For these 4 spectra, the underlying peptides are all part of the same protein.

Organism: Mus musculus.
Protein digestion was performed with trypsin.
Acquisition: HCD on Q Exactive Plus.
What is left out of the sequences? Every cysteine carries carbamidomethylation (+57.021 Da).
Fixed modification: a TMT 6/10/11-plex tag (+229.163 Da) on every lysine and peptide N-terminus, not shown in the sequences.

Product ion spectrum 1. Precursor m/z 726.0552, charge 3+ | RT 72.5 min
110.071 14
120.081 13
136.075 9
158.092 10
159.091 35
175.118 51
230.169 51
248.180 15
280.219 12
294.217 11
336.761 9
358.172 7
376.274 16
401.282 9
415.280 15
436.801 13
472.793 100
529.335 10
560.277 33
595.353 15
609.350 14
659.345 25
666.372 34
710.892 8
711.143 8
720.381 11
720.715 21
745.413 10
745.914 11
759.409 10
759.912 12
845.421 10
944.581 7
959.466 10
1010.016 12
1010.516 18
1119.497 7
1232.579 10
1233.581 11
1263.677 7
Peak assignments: 158.092 -> y1-17; 159.091 -> Imm-W; 175.118 -> y1; 230.169 -> whole tag; 294.217 -> b1(2+); 358.172 -> y3-17; 415.280 -> b3(2+); 472.793 -> b4(2+); 529.335 -> b5(2+); 560.277 -> y5; 609.350 -> b6(2+); 659.345 -> y6; 666.372 -> b7(2+); 720.381 -> precursor-17(3+); 720.715 -> precursor-17(3+) 13C; 759.409 -> b8(2+); 759.912 -> b8(2+) 13C; 845.421 -> y7; 944.581 -> b4; 959.466 -> y8; 1119.497 -> y9; 1232.579 -> y10; 1233.581 -> y10 13C
Candidate: KLEDLCNWVGQAER
Reliability: 0.99

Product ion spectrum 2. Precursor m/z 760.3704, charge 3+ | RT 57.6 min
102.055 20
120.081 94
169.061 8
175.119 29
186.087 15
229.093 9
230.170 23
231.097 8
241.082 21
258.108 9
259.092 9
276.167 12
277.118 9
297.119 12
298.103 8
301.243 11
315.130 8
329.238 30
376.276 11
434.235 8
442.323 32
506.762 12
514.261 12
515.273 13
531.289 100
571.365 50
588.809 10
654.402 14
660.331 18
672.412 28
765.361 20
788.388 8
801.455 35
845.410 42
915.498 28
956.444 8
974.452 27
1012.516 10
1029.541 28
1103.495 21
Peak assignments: 102.055 -> Imm-E; 120.081 -> Imm-F; 175.119 -> y1; 186.087 -> int GQ; 229.093 -> int NN; 230.170 -> whole tag; 231.097 -> int ET; 241.082 -> int EE-18; 258.108 -> int QE; 259.092 -> int EE; 276.167 -> y2; 277.118 -> int FE; 297.119 -> int EGQ-18; 301.243 -> a1; 315.130 -> int EGQ; 329.238 -> b1; 434.235 -> y4; 442.323 -> b2; 514.261 -> y5-17; 531.289 -> y5; 571.365 -> b3; 654.402 -> b4-18; 660.331 -> y6; 672.412 -> b4; 788.388 -> y7; 801.455 -> b5; 845.410 -> y8; 915.498 -> b6; 956.444 -> y9-18; 974.452 -> y9; 1012.516 -> b7-17; 1029.541 -> b7; 1103.495 -> y10
Candidate: VLETENNFEEGQEPSATR
Reliability: 0.99

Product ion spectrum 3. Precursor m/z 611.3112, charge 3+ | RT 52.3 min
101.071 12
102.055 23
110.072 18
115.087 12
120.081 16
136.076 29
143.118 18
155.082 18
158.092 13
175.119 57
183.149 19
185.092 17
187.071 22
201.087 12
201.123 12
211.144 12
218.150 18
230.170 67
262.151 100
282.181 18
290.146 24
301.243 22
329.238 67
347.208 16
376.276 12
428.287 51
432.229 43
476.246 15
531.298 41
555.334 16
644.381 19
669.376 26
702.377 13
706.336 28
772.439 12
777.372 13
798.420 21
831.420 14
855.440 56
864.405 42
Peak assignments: 102.055 -> Imm-E; 158.092 -> y1-17; 175.119 -> y1; 187.071 -> int EG; 201.123 -> int IS; 230.170 -> whole tag; 262.151 -> y2; 301.243 -> a1; 329.238 -> b1; 476.246 -> y4; 555.334 -> b3; 669.376 -> b5; 706.336 -> y6; 777.372 -> y7; 798.420 -> b6; 855.440 -> b7; 864.405 -> y8
Candidate: VPEGGEGISATEVDSR
Reliability: 0.99

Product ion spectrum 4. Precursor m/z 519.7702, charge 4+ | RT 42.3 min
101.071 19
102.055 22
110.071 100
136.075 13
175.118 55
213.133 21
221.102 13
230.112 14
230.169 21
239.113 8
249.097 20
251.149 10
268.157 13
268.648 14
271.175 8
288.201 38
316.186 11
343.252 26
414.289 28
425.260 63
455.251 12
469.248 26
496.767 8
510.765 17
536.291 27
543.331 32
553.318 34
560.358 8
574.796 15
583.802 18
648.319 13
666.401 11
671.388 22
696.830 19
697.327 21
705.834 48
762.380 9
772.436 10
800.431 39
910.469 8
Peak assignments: 101.071 -> Imm-Q; 102.055 -> Imm-E; 110.071 -> Imm-H; 175.118 -> y1; 213.133 -> y3(2+); 221.102 -> int HT-18; 230.112 -> int TQ; 230.169 -> whole tag; 239.113 -> int HT; 251.149 -> int HL; 268.648 -> y4-17(2+); 271.175 -> y2-17; 288.201 -> y2; 343.252 -> b1; 414.289 -> b2; 425.260 -> y3; 469.248 -> b6(2+); 510.765 -> b7-18(2+); 536.291 -> y4-17; 543.331 -> b3; 553.318 -> y4; 574.796 -> b8-18(2+); 583.802 -> b8(2+); 648.319 -> b9(2+); 666.401 -> y5; 671.388 -> b4; 696.830 -> b10-18(2+); 697.327 -> b10-17(2+); 705.834 -> b10(2+); 762.380 -> b11(2+); 772.436 -> a5; 800.431 -> b5; 910.469 -> y7
Candidate: IAEQEHTQEDLQHLR
Reliability: 0.99

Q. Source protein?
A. Microtubule-actin cross-linking factor 1, isoforms 1/2/3/4 (Macf1, Q9QXZ0).